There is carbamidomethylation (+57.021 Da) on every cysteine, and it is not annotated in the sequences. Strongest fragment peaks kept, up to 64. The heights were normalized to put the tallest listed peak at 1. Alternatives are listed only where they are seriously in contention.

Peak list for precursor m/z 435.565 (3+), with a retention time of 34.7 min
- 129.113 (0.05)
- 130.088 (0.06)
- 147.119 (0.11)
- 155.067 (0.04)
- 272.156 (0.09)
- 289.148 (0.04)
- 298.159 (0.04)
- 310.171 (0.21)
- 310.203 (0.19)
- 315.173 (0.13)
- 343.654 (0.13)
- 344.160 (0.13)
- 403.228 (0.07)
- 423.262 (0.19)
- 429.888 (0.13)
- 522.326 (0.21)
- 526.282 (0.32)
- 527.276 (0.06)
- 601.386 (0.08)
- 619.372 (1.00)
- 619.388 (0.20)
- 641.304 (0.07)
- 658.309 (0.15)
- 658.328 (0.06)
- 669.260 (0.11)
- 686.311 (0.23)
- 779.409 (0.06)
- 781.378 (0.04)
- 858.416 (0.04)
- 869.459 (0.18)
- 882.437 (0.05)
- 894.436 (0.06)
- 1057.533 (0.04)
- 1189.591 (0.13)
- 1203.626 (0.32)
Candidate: TGRPNCPVIYK
Assignment confidence: 99%
Close rivals: nothing close
Modifications: only the fixed ones; Chemical formula: C57H93N17O16S; Monoisotopic mass: 1303.6707 Da; Protein: transketolase (D915_003268, A0A2H1CJ52); Position in protein: 479-489; Species: Fasciola hepatica; Precursor neutral mass: 1303.673 Da
Labelled peaks:
y2: 310.171
y3: 423.262
y4: 522.326
y5: 619.388
y6: 779.409
y10: 1203.626
b3: 315.173
b5: 526.282
b6: 686.311
b6^2: 343.654
b8: 882.437
y1-NH3: 130.088
a6: 658.309
prec-NH3^3: 429.888
imm R: 129.113

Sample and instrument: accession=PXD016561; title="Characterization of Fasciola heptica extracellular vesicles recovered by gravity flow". The sample was obtained from Fasciola hepatica. Sample conditions: material: extracellular vesicles from excretory-secretory products; time: adult stage, 5 h culture; extract: gravity flow dialysis isolation. The peptides result from digestion with trypsin.